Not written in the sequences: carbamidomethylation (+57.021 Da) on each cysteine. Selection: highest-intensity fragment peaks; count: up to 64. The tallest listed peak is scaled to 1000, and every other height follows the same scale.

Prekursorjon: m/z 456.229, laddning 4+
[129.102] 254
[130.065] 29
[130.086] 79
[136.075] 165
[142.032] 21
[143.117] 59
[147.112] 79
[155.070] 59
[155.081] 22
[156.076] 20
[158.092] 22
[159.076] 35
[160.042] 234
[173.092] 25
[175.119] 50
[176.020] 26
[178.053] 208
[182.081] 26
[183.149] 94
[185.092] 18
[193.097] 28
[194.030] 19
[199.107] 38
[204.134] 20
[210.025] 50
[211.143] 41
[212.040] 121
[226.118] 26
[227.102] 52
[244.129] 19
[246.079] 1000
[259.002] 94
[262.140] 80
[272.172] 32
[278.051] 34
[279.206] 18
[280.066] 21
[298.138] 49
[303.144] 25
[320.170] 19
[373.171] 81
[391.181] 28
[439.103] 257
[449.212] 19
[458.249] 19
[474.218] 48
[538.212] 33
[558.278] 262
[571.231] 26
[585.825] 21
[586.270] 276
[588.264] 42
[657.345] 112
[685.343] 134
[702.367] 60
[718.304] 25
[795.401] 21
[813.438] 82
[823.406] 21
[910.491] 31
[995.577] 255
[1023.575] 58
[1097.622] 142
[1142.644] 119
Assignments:
147.11,y1 +K
262.14,y2 +D
391.18,y3 +E
538.21,y4 +M[+15.9949]
320.17,b2 +YR
449.21,b3 +E
586.27,b4 +H
685.34,b5 +V
813.44,b6 +K
910.49,b7 +P
1023.58,b8 +L
585.83,b9^2 +F
129.10,y1-18
130.09,y1-17
244.13,y2-18
373.17,y3-18
474.22,y4-64
588.26,y5-64
303.14,b2-17
558.28,a4
657.35,a5
995.58,a8
136.08,imm(Y)
Leading candidate: YREHVKPLFNM[+15.9949]EDK (almost certain, 99%)
Modifications: oxidation on M11
Molecular formula: C81H124N22O24S
Calculated monoisotopic mass: 1820.8880 Da
Intensity explained: 40%
Cleavages seen: 12 of 13
Protein: Bleomycin hydrolase (BLMH, Q13867)
Location: 254-267
Neutral mass: 1820.887 Da
Order not fixed by the main ion series: Y1-R2

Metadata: Source organism: Homo sapiens. Conditions of this sample: material: eccrine sweat; clinical group: healthy. The proteins underwent trypsin digestion. Instrument = Q Exactive Plus. Fragments with a clear isotope pattern were recalculated as singly charged ions.